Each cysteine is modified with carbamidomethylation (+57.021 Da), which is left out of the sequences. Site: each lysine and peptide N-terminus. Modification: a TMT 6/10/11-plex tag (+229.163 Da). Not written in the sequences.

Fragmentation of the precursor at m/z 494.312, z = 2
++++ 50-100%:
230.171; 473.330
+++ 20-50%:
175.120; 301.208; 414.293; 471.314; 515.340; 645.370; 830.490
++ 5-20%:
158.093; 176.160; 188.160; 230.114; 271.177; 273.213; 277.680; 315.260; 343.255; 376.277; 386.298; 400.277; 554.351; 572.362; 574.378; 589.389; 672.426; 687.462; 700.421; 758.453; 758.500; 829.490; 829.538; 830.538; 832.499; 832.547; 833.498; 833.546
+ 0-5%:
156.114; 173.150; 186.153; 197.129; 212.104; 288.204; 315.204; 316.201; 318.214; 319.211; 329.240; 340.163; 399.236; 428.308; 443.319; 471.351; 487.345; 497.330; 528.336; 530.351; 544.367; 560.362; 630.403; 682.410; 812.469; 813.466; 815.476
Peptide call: IGATQLR, 0.98
Monoisotopic mass: 986.6076 Da; Share of listed intensity explained: 40%; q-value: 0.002; Source protein: Brevican core protein (Bcan, Q61361); Location: 39-45; Residues the ladder does not order: none
Assigned peaks: y1-NH3 (158.093), y1 (175.120), GAT-H2O internal (212.104), GAT internal (230.114), whole tag (230.171), y2-NH3 (271.177), y2 (288.204), a1 (315.260), b1 (343.255), y3-NH3 (399.236), b2 (400.277), a3 (443.319), b3 (471.314), a4 (544.367), b4-H2O (554.351), b4 (572.362), y6 (645.370), a5 (672.426), b5-H2O (682.410), b5 (700.421)

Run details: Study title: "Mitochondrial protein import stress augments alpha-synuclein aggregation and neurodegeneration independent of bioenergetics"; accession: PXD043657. Sample from Mus musculus. Conditions of this sample: material: spinal cord, Triton X-100 insoluble fraction; extract: 0.5% Triton X-100 insoluble fraction. Proteins were subjected to digestion with trypsin. The instrument was Orbitrap Fusion Lumos.